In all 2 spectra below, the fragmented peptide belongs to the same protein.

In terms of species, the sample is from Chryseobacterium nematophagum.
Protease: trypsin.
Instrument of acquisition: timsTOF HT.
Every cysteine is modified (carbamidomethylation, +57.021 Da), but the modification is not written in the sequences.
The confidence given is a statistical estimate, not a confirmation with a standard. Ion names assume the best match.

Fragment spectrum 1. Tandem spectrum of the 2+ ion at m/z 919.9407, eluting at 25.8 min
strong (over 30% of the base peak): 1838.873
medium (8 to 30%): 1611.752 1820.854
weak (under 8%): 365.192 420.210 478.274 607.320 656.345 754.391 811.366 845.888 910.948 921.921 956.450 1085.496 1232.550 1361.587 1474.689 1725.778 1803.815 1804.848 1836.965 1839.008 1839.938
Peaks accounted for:
y4 420.21
y6 +HV 656.35
y9 +GNE 956.45
y10 +E 1085.50
y11 +F 1232.55
y12 +E 1361.59
y13 +I 1474.69
y14 +H 1611.75
y15 +N 1725.78
b3 +INH 365.19
b4 +I 478.27
b5 +E 607.32
b6 +F 754.39
b14(2+) 811.37
precursor-18(2+) 910.95
precursor 1838.87
Best hit: INHIEFEGNEHVSDAK
Certainty: confident, 99%

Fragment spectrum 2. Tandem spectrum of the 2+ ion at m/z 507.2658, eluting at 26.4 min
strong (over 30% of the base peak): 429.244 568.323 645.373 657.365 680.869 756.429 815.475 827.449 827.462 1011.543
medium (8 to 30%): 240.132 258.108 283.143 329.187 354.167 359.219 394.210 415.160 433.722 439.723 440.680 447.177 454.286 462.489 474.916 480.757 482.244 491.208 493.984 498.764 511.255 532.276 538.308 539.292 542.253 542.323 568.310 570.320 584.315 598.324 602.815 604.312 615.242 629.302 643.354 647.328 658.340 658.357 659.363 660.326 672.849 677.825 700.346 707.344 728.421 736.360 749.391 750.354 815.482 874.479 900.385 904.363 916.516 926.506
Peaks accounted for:
y4 429.24
y5 +I 542.32
y6 +D 657.37
y6(2+) 329.19
y7 +V 756.43
y8 +A 827.46
b3 +GEA 258.11
int. PGQ 283.14
Best hit: GEAVDIPGQK
Certainty: confident, 99%

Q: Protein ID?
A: Outer membrane protein assembly factor BamA (bamA, A0A3M7TE86).

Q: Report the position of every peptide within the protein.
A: GEAVDIPGQK (69-78), INHIEFEGNEHVSDAK (203-218).

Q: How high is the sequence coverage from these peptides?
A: The peptides cover 26 of the 846 residues, i.e. 3%.